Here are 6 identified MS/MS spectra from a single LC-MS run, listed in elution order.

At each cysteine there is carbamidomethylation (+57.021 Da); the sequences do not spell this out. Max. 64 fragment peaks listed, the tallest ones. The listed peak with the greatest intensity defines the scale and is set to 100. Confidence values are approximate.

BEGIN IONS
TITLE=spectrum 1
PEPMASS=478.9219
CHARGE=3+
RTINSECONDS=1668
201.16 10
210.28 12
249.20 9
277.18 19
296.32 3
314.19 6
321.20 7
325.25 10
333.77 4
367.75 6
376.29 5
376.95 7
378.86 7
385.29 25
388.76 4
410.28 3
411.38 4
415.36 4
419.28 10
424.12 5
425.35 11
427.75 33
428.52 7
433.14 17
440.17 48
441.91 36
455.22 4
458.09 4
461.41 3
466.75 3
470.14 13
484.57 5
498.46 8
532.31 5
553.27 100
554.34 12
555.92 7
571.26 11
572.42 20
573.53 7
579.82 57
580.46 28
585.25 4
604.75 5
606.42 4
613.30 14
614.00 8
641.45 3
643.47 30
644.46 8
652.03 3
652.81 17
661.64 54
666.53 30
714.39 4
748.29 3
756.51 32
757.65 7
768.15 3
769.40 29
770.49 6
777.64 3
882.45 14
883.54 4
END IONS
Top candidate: LYK(+6)DDQLLDDGK(+6)
Confidence: 99%
Ions assigned:
| m/z | ion |
|---|---|
| 210.28 | y2 |
| 325.25 | y3 |
| 440.17 | y4 |
| 553.27 | y5 |
| 666.53 | y6 |
| 333.77 | y6++ |
| 455.22 | y8++ |
| 579.82 | y10++ |
| 661.64 | y11++ |
| 277.18 | b2 |
| 411.38 | b3 |
| 641.45 | b5 |
| 321.20 | b5++ |
| 769.40 | b6 |
| 385.29 | b6++ |
| 882.45 | b7 |
| 441.91 | b7++ |
| 498.46 | b8++ |
| 555.92 | b9++ |
| 613.30 | b10++ |
| 249.20 | a2 |
| 652.81 | y11-NH3++ or y11-H2O++ |
| 554.34 | y5 isotope |
| 770.49 | b6 isotope |
| 883.54 | b7 isotope |

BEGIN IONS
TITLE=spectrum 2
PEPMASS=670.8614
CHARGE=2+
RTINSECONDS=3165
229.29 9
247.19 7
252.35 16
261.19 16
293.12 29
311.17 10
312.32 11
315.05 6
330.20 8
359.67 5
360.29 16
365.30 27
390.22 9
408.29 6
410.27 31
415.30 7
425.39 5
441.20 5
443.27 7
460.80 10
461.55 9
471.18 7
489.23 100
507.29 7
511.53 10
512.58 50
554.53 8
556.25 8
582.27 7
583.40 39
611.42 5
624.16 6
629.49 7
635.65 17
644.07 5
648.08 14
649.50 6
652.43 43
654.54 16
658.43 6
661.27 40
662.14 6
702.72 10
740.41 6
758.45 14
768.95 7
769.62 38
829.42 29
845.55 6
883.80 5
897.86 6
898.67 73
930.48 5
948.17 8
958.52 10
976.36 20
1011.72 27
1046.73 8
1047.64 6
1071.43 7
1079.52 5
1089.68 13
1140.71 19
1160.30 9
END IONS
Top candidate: ISEIEDAAFLAR(+6)
Confidence: 99%
Ions assigned:
| m/z | ion |
|---|---|
| 252.35 | y2 |
| 365.30 | y3 |
| 512.58 | y4 |
| 583.40 | y5 |
| 654.54 | y6 |
| 769.62 | y7 |
| 898.67 | y8 |
| 1011.72 | y9 |
| 1140.71 | y10 |
| 330.20 | b3 |
| 443.27 | b4 |
| 758.45 | b7 |
| 829.42 | b8 |
| 976.36 | b9 |
| 1089.68 | b10 |
| 312.32 | b3-H2O |
| 425.39 | b4-H2O |
| 554.53 | b5-H2O |
| 740.41 | b7-H2O |
| 958.52 | b9-H2O |
| 415.30 | a4 |

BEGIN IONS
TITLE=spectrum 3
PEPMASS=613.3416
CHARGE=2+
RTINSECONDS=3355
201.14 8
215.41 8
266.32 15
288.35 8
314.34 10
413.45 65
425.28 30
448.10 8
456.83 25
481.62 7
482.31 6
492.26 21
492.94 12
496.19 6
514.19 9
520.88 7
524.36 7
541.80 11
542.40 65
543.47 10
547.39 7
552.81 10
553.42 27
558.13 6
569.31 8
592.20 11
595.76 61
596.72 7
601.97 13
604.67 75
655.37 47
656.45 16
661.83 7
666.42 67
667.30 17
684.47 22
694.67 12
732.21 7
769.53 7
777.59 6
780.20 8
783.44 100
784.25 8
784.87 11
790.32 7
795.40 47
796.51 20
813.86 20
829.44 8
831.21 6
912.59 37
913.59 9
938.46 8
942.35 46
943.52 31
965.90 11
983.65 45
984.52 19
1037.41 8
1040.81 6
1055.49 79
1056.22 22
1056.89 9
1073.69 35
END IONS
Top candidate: ELAEQLEFIK(+6)
Confidence: 99%
Ions assigned:
| m/z | ion |
|---|---|
| 266.32 | y2 |
| 413.45 | y3 |
| 542.40 | y4 |
| 655.37 | y5 |
| 783.44 | y6 |
| 912.59 | y7 |
| 456.83 | y7++ |
| 983.65 | y8 |
| 314.34 | b3 |
| 684.47 | b6 |
| 1073.69 | b9 |
| 524.36 | y4-H2O |
| 425.28 | b4-H2O |
| 553.42 | b5-H2O |
| 666.42 | b6-H2O |
| 604.67 | p-H2O++ |
| 543.47 | y4 isotope |
| 656.45 | y5 isotope |
| 667.30 | b6-H2O isotope |
| 784.25 | y6 isotope |
| 913.59 | y7 isotope |
| 984.52 | y8 isotope |

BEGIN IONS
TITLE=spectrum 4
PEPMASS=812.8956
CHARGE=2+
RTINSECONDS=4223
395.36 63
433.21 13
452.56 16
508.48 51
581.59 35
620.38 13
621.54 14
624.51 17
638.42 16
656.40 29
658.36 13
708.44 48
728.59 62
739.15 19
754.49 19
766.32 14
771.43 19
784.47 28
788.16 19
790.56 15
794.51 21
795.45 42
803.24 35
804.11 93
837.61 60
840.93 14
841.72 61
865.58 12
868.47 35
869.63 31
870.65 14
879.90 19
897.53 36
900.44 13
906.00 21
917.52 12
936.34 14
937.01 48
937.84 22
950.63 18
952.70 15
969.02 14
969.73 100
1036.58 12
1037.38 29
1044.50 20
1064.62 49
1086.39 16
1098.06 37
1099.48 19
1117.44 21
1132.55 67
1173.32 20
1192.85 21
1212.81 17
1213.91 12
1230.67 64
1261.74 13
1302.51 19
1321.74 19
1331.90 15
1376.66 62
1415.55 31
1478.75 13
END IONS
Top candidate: FTDEYQLFEELGK(+6)
Confidence: 99%
Ions assigned:
| m/z | ion |
|---|---|
| 452.56 | y4 |
| 581.59 | y5 |
| 728.59 | y6 |
| 841.72 | y7 |
| 969.73 | y8 |
| 1132.55 | y9 |
| 1261.74 | y10 |
| 1376.66 | y11 |
| 656.40 | b5 |
| 784.47 | b6 |
| 897.53 | b7 |
| 1044.50 | b8 |
| 1302.51 | b10 |
| 1415.55 | b11 |
| 952.70 | y8-NH3 |
| 638.42 | b5-H2O |
| 766.32 | b6-H2O |
| 804.11 | p-H2O++ |

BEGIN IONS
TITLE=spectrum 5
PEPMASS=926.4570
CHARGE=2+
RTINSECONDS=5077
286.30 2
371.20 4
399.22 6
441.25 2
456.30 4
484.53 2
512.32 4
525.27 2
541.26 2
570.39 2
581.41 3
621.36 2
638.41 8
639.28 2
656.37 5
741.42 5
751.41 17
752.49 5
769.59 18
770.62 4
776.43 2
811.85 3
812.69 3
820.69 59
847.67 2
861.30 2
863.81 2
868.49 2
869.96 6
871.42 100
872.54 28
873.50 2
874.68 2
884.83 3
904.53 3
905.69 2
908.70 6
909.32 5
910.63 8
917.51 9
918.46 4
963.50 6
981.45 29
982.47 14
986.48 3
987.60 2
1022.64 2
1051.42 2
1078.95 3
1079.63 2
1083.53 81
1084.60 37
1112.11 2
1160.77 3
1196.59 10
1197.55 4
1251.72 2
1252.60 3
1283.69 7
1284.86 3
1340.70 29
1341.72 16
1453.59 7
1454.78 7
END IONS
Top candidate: LPGMIGSLPDPFGEEMR(+6)
Confidence: 99%
Ions assigned:
| m/z | ion |
|---|---|
| 441.25 | y3 |
| 871.42 | y7 |
| 986.48 | y8 |
| 1083.53 | y9 |
| 1196.59 | y10 |
| 1283.69 | y11 |
| 1340.70 | y12 |
| 1453.59 | y13 |
| 869.96 | y16++ |
| 399.22 | b4 |
| 512.32 | b5 |
| 656.37 | b7 |
| 769.59 | b8 |
| 981.45 | b10 |
| 638.41 | b7-H2O |
| 751.41 | b8-H2O |
| 963.50 | b10-H2O |
| 371.20 | a4 |
| 741.42 | a8 |
| 917.51 | p-H2O++ |
| 639.28 | b7-H2O isotope |
| 752.49 | b8-H2O isotope |
| 770.62 | b8 isotope |
| 872.54 | y7 isotope |
| 982.47 | b10 isotope |
| 987.60 | y8 isotope |
| 1084.60 | y9 isotope |
| 1197.55 | y10 isotope |
| 1284.86 | y11 isotope |
| 1341.72 | y12 isotope |
| 1454.78 | y13 isotope |

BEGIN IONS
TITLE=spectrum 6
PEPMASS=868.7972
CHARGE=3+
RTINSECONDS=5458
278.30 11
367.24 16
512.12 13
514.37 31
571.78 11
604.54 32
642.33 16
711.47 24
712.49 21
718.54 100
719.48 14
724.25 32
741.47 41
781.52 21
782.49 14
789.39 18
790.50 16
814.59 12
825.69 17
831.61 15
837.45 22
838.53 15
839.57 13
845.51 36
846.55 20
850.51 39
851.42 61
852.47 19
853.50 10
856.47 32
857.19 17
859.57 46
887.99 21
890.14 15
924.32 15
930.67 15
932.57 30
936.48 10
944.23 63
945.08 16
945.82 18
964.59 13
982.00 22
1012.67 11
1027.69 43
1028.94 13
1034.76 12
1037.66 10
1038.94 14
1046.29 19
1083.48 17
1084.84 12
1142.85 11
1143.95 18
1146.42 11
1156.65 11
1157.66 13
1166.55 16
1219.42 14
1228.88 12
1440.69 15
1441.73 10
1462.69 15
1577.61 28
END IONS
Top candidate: FGNPLLVQDVESYDPVLNPVLNR(+6)
Confidence: 99%
Ions assigned:
| m/z | ion |
|---|---|
| 604.54 | y5 |
| 718.54 | y6 |
| 831.61 | y7 |
| 930.67 | y8 |
| 1027.69 | y9 |
| 514.37 | y9++ |
| 1142.85 | y10 |
| 932.57 | y16++ |
| 982.00 | y17++ |
| 1038.94 | y18++ |
| 1143.95 | y20++ |
| 642.33 | b6 |
| 741.47 | b7 |
| 1083.48 | b10 |
| 1462.69 | b13 |
| 1577.61 | b14 |
| 789.39 | b14++ |
| 944.23 | b17++ |
| 814.59 | y7-NH3 |
| 859.57 | y15-H2O++ |
| 851.42 | b8-H2O |
| 719.48 | y6 isotope |
| 852.47 | b8-H2O isotope |

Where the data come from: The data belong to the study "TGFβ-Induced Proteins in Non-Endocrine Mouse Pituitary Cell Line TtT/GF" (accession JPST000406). Species sampled: Mus musculus. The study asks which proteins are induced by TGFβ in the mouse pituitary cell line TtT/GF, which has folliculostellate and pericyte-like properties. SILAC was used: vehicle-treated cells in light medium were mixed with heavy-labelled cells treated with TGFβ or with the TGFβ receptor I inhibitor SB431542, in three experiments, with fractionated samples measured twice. Proteolytic enzyme: trypsin. Instrument: LTQ Orbitrap. Fragment m/z values are accurate only to about 0.5.